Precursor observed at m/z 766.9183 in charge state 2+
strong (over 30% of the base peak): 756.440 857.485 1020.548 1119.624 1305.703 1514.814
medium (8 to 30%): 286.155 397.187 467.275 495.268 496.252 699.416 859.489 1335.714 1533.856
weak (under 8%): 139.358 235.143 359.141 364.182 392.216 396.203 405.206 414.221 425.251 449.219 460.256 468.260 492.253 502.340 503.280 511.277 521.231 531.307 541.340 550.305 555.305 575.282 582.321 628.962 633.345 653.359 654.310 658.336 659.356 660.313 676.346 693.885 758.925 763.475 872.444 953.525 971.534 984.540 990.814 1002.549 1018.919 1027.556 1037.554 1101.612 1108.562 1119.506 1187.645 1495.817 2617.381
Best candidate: QVWVYTGASVLGPR - confident, 99%
Formula: C71H109N19O19; Calculated mass: 1531.8147 Da; Error: +4.8 ppm; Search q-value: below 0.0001; Source protein: Matrix metalloproteinase-9 (MMP9, P14780); Neutral mass: 1531.822 Da; Residues the ladder does not order: Q1-V2, A8-S9, V10-R14
Ions assigned: 1020.548 -> y10+, 857.485 -> y9+, 1305.703 -> y12+, 1119.624 -> y11+, 756.440 -> y8+, 397.187 -> b3-NH3+, 496.252 -> b4-NH3+, 699.416 -> y7+, 495.268 -> b4-H2O+, 286.155 -> int VW, 414.221 -> b3+, 396.203 -> b3-H2O+, 1002.549 -> y10-H2O+, 676.346 -> b5+, 1101.612 -> y11-H2O+, 425.251 -> y4-NH3+, 541.340 -> y5+, 658.336 -> b5-H2O+, 653.359 -> y12++, 693.885 -> y13-H2O++, 449.219 -> int WVY

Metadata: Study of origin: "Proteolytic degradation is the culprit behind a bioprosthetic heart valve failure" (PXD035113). This sample is of Homo sapiens origin. Protein cleavage by trypsin. Instrument used: maXis.